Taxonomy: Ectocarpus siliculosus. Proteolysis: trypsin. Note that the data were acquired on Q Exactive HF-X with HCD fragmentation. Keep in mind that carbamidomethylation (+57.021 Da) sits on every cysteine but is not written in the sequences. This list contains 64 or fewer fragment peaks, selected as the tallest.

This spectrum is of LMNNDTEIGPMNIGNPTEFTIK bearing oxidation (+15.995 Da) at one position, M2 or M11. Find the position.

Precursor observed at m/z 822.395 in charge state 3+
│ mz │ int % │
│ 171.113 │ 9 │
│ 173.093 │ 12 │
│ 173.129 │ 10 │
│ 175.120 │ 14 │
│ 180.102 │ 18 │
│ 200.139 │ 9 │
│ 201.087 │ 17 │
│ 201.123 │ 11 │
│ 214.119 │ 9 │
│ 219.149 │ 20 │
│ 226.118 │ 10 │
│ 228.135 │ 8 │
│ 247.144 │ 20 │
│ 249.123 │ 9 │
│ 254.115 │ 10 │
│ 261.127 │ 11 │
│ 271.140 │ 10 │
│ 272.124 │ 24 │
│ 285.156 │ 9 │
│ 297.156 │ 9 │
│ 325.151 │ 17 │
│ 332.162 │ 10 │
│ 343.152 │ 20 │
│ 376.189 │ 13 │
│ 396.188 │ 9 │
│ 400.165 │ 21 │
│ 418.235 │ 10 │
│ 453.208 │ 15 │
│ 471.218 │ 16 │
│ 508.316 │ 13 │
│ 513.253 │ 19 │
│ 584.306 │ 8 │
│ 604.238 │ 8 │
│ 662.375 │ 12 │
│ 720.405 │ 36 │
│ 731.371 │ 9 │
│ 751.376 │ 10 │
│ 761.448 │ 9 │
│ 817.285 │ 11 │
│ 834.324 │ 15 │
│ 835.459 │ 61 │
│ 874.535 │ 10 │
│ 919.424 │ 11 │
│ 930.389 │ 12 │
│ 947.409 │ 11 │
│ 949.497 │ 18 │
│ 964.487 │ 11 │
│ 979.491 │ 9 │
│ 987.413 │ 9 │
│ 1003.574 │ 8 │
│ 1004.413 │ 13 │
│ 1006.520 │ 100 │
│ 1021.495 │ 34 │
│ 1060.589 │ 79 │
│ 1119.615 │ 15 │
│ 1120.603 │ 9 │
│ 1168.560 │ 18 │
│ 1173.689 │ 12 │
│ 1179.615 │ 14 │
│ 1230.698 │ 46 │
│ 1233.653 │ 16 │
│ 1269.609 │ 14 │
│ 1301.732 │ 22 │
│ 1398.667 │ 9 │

Result: site M2, LM[+15.9949]NNDTEIGPMNIGNPTEFTIK. Agreement with b2 at 261.127, b7 at 834.324 and b8 at 947.409 is found for M2 but not for M11.

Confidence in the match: confident, 99%
Peak labels: y9 = 1006.520, y7 = 835.459, y6-18 = 720.405, internal GPMN = 400.165, y8 = 949.497, y11 = 1233.653, y10 = 1119.615, b7 = 834.324, y4 = 508.316, b8-17 = 930.389, b2 = 261.127, b8 = 947.409, a8 = 919.424, y14-17^2 = 751.376, y7^2 = 418.235, internal NIG = 285.156, y13^2 = 731.371, b9-17 = 987.413, b5 = 604.238